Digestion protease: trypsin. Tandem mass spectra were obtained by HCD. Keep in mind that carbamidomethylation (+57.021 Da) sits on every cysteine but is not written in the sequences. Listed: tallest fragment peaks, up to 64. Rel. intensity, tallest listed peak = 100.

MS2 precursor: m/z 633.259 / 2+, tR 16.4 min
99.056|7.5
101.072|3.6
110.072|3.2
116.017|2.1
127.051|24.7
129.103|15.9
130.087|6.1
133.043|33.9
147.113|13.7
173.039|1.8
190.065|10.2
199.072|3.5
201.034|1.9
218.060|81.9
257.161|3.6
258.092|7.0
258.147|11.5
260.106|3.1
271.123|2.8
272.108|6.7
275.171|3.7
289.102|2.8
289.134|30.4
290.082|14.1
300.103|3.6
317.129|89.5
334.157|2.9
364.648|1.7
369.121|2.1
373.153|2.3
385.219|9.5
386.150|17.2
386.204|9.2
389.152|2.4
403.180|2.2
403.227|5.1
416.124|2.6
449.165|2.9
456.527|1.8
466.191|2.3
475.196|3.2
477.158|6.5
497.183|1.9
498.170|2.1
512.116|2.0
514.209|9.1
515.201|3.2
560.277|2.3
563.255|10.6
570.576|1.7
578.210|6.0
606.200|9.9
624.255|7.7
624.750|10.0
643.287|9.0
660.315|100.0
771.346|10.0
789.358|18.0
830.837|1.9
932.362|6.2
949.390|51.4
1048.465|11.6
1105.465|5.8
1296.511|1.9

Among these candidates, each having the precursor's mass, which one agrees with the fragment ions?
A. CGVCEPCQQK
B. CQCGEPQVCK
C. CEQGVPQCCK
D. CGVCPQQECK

Answer: A, CGVCEPCQQK. b and y ions that find a matching peak: 14 for A, 3 for B, 3 for C and 9 for D.

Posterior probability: 0.99
Peak identities: 101.07 = immonium Q, 129.10 = y1-H2O, 130.09 = y1-NH3, 133.04 = a1, 147.11 = y1, 190.07 = a2, 218.06 = b2, 257.16 = y2-H2O, 258.09 = internal PC, 258.15 = y2-NH3, 260.11 = internal VC, 275.17 = y2, 289.13 = a3, 290.08 = internal CE, 317.13 = b3, 385.22 = y3-H2O, 386.15 = internal PCQ, 386.20 = y3-NH3, 389.15 = internal VCE, 403.23 = y3, 449.17 = a4, 466.19 = y7-H2O 2+, 475.20 = y7 2+, 477.16 = b4, 514.21 = internal PCQQ, 563.26 = y4, 578.21 = a5, 606.20 = b5, 624.26 = parent-H2O 2+, 624.75 = parent-NH3 2+, 643.29 = y5-NH3, 660.32 = y5, 771.35 = y6-H2O, 789.36 = y6, 932.36 = y7-NH3, 949.39 = y7, 1048.47 = y8, 1105.47 = y9